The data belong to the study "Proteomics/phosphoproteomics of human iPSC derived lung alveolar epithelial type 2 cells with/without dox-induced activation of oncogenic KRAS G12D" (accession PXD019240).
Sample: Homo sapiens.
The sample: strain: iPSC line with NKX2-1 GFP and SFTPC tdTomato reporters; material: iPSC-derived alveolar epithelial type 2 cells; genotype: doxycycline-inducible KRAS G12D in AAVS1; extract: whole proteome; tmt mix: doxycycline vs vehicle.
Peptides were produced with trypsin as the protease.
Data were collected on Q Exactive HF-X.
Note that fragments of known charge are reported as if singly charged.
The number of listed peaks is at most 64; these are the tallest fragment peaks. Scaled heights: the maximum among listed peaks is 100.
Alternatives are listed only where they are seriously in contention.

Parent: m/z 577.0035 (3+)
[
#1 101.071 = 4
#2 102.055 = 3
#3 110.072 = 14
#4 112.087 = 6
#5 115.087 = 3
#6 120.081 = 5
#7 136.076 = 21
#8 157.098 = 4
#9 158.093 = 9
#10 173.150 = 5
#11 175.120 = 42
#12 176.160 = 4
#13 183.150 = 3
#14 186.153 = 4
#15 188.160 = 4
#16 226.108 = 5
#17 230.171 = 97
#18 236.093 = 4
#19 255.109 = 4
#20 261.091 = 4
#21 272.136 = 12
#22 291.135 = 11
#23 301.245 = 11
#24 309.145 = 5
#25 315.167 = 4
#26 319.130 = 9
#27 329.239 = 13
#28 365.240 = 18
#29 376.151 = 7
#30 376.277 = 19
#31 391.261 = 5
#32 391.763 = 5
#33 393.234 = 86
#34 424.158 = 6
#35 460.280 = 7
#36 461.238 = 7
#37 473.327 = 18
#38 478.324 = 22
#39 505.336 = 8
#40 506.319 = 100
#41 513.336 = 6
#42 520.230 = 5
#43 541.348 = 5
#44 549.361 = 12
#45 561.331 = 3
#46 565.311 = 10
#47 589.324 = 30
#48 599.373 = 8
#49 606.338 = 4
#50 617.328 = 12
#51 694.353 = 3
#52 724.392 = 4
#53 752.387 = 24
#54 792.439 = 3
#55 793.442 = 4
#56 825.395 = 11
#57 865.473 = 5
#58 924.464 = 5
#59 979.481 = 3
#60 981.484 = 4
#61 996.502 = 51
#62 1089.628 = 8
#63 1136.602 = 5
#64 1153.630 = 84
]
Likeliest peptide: PSK[+229.1629]GPLQSVQVFGR 30%; alternatively something else 70%
Precursor neutral mass: 1727.989 Da
Fragment ions:
m/z 175.12: y1+
m/z 606.34: y5+
m/z 792.44: y7+
m/z 599.37: b4+
m/z 158.09: y1-NH3+
m/z 460.28: b7-H2O++
m/z 157.10: a2+
m/z 101.07: imm Q
m/z 112.09: imm R-NH3
m/z 120.08: imm F
m/z 230.17: whole tag